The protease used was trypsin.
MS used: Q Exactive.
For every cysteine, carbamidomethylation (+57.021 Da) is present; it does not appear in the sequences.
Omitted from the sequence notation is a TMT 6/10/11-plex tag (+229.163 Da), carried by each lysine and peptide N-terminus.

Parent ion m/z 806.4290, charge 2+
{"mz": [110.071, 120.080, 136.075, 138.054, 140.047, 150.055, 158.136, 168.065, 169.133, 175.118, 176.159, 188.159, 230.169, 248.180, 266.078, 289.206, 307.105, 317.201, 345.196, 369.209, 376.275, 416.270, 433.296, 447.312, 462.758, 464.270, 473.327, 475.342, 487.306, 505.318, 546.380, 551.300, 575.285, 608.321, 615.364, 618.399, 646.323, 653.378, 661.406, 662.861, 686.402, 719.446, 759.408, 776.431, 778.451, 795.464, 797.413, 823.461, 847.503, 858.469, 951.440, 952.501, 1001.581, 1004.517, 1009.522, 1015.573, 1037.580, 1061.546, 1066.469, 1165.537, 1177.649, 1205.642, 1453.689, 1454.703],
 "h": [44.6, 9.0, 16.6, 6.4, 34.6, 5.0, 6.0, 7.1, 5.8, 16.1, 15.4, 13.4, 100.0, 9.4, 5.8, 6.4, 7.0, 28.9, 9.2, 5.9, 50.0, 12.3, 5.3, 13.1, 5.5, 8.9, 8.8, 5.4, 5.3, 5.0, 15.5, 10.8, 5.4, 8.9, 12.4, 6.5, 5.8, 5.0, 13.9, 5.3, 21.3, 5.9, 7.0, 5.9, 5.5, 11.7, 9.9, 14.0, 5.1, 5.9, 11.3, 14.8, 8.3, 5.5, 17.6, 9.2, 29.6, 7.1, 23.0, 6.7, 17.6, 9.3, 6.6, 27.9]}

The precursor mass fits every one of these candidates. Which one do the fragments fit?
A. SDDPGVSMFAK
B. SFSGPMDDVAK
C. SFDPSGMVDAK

Option B. In terms of matched b and y ions, the counts are 4 for A, 14 for B and 7 for C.

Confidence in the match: 0.99
Peak labels: 376.28 y1, 447.31 y2, 546.38 y3, 661.41 y4, 776.43 y5, 1004.52 y7, 1061.55 y8, 317.20 b1, 464.27 b2, 551.30 b3, 608.32 b4, 951.44 b7, 1066.47 b8, 1165.54 b9, 759.41 y5-NH3, 289.21 a1, 797.41 parent-H2O^2, 120.08 Imm-F, 230.17 cleaved tag